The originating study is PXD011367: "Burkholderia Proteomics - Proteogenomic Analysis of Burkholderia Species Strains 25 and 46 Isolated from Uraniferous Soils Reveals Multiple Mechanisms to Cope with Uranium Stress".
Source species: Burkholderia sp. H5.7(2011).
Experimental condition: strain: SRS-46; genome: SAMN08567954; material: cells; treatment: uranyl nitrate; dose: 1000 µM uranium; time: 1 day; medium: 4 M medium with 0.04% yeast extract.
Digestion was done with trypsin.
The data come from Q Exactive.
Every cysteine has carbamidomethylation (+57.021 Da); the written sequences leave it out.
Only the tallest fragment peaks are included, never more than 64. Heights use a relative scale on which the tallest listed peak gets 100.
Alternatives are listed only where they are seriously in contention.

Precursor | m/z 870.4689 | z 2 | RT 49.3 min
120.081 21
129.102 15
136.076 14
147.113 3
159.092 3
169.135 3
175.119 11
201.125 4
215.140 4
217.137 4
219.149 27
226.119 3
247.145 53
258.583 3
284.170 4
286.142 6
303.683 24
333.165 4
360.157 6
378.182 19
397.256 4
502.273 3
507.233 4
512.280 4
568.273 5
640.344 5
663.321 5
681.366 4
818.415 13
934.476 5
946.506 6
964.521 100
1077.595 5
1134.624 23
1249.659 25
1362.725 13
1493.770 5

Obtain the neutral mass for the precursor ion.
In daltons, 1738.923, from (m/z − 1.00728) × 2.

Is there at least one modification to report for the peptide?
None.

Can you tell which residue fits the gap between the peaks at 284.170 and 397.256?
Difference 113.086, in line with leucine or isoleucine (L/I) (residue mass 113.084).

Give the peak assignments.
ion	m/z
y1 +K	147.113
y2 +H	284.170
y3 +L	397.256
y4 +D	512.280
y5 +Q	640.344
y8 +PNL	964.521
y9 +L	1077.595
y10 +G	1134.624
y11 +D	1249.659
y12 +L	1362.725
y13 +M	1493.770
b2 +VF	247.145
b3 +M	378.182
b6 +LDG	663.321
y1-18	129.102
y8-18	946.506
a2	219.149
LDG internal	286.142
MLD internal	360.157
PNLQD internal	568.273
Imm-F	120.081

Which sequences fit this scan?
VFMLDGLPNLQDLHK, probability 90%